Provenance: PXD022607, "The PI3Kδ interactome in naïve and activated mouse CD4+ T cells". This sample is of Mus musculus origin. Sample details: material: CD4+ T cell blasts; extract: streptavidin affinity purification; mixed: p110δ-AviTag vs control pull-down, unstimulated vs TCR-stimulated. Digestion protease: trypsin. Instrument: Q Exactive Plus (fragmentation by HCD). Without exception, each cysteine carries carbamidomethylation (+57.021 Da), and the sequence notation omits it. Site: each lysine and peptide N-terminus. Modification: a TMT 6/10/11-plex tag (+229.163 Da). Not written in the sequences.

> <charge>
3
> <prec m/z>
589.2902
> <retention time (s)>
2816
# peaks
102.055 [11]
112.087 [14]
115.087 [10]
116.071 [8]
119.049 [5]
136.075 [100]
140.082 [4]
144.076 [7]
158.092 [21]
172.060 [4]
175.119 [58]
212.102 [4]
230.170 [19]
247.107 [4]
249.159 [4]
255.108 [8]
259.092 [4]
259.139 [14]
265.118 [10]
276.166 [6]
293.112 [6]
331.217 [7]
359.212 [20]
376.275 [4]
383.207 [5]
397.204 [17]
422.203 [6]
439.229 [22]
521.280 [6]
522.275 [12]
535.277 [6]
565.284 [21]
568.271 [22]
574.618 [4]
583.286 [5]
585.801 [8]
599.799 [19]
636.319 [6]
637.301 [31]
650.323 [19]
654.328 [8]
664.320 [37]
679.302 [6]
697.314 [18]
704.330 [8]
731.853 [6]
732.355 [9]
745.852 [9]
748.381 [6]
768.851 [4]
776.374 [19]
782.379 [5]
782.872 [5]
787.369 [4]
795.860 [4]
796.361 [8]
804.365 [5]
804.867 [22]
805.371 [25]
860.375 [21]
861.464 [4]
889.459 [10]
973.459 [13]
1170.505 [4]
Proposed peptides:
1. EYDRLYEEYTR, 99%
Formula: C76[13C]4H117N18[15N]O26
Intensity explained: 73%
Bond coverage: 10 of 10
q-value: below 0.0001
Measured neutral mass: 1764.849 Da
Order taken from the database: none
Fragment annotation: 175.119 (y1), 276.166 (y2), 439.229 (y3), 568.271 (y4), 697.314 (y5), 860.375 (y6), 973.459 (y7), 565.284 (y8++), 704.330 (y10++), 359.212 (b1), 522.275 (b2), 637.301 (b3), 397.204 (b4++), 535.277 (b6++), 599.799 (b7++), 664.320 (b8++), 745.852 (b9++), 158.092 (y1-NH3), 259.139 (y2-NH3), 422.203 (y3-NH3), 679.302 (y5-H2O), 776.374 (b4-NH3), 889.459 (b5-NH3), 787.369 (b10-H2O++), 331.217 (a1), 583.286 (precursor-H2O+++), 247.107 (internal YT-H2O), 259.092 (internal EE), 265.118 (internal YT), 293.112 (internal YE), 102.055 (imm E), 112.087 (imm R-NH3), 136.075 (imm Y), 230.170 (intact tag)